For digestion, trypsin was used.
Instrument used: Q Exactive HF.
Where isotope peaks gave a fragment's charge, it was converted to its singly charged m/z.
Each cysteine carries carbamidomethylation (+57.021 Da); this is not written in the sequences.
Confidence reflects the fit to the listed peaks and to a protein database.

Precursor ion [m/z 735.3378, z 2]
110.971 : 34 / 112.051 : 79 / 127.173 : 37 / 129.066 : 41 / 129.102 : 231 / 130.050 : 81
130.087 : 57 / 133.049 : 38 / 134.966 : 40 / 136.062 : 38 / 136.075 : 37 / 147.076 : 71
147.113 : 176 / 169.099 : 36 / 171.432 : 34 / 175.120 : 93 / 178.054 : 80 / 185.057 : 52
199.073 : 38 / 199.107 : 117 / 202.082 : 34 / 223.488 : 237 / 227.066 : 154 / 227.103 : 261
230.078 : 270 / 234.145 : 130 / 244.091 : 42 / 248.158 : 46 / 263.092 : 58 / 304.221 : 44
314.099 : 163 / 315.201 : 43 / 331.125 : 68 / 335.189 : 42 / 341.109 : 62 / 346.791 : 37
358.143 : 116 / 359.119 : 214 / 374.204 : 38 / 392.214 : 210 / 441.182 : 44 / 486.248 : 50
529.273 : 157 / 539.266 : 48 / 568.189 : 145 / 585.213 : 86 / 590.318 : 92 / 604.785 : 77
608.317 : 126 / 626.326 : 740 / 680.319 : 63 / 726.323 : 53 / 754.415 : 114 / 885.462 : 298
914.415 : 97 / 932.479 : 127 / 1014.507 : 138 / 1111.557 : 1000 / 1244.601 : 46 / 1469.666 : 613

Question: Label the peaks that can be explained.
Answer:
- 129.102: y1-H2O
- 130.050: b1
- 130.087: y1-NH3
- 147.113: y1
- 199.107: PE-CO internal
- 202.082: DN-CO internal
- 227.066: b2-H2O
- 227.103: PE internal
- 230.078: DN internal
- 234.145: y2
- 331.125: a3
- 335.189: y3
- 341.109: b3-H2O
- 358.143: PEM internal
- 359.119: b3
- 374.204: y4-H2O
- 392.214: y4
- 529.273: y5
- 568.189: b5-NH3
- 585.213: b5
- 604.785: y11-NH3^2
- 608.317: y6-H2O
- 626.326: y6
- 754.415: y7
- 885.462: y8
- 1014.507: y9
- 1111.557: y10
- 1469.666: precursor

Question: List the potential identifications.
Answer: [Acetyl]-SDNPEMKPHGTSK (99%)

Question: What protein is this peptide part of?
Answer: Phosphatidate cytidylyltransferase (CDS1, P38221, Saccharomyces cerevisiae), residues 2 to 14.

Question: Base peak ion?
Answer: m/z 1111.557 is assigned as y10, that is, the last 10 residues (PEMKPHGTSK), charge 1+.

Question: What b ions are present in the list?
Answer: b1, b3 and b5.